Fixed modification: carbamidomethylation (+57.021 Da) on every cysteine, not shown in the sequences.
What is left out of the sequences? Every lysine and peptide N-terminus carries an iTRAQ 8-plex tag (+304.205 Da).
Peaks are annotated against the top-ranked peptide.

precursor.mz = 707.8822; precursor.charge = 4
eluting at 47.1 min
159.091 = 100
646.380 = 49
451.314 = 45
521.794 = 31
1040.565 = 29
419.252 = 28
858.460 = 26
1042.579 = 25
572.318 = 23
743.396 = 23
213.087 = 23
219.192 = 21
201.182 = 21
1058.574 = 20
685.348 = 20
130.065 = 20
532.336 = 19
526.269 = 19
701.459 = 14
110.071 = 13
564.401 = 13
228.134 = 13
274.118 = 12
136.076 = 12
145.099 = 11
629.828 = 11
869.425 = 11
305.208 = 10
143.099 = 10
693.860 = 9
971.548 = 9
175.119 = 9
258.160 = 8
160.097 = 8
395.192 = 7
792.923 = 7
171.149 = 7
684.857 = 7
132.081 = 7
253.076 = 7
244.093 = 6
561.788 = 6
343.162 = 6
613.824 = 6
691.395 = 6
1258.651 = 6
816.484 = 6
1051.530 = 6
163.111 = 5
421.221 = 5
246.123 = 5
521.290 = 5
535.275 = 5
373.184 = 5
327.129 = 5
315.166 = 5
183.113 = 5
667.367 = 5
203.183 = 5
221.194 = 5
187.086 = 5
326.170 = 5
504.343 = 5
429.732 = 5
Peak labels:
* 451.314 = y(1) +K
* 564.401 = y(2) +I
* 701.459 = y(3) +H
* 816.484 = y(4) +D
* 1042.579 = y(6) +PE
* 521.794 = y(6)^2+
* 572.318 = y(7)^2+ +T
* 1258.651 = y(8) +D
* 629.828 = y(8)^2+
* 693.860 = y(9)^2+ +Q
* 743.396 = y(10)^2+ +V
* 792.923 = y(11)^2+ +V
* 419.252 = b(1) +N
* 532.336 = b(2) +I
* 646.380 = b(3) +N
* 858.460 = b(5) +PD
* 971.548 = b(6) +L
* 1058.574 = b(7) +S
* 684.857 = y(9)-H2O^2+
* 685.348 = y(9)-NH3^2+
* 1040.565 = b(7)-H2O
* 504.343 = a(2)
* 213.087 = PD internal
* 228.134 = IN internal
* 244.093 = QD internal
* 246.123 = SW-CO internal
* 274.118 = SW internal
* 326.170 = PDL internal
* 327.129 = NPD internal
* 343.162 = VQD internal
* 373.184 = SWV internal
* 110.071 = imm H
* 159.091 = imm W
* 160.097 = imm W M+1
Candidate sequences:
  NINPDLSWVVQDTPEDHIK (0.99)
Chemical formula: C112[13C]14H198N32[15N]2O39; Precursor error: +1.1 ppm; Share of listed intensity explained: 71%; Bond coverage: 16 of 18; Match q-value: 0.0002; Protein match: E3 ubiquitin-protein ligase CBL (C7M84_023712, A0A423U340); Position in protein: 330-348; Measured neutral mass: 2827.500 Da; Stretches of unproven order: P4-D5, P14-E15

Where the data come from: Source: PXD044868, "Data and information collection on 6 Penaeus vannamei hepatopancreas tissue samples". This one is from Penaeus vannamei. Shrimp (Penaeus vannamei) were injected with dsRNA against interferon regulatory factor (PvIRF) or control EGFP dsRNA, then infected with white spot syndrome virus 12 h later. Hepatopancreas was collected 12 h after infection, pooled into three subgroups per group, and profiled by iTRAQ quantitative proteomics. Sample details: material: hepatopancreas; treatment: white spot syndrome virus infection; time: 12 h post infection. For digestion, trypsin was used. Run on Q Exactive HF.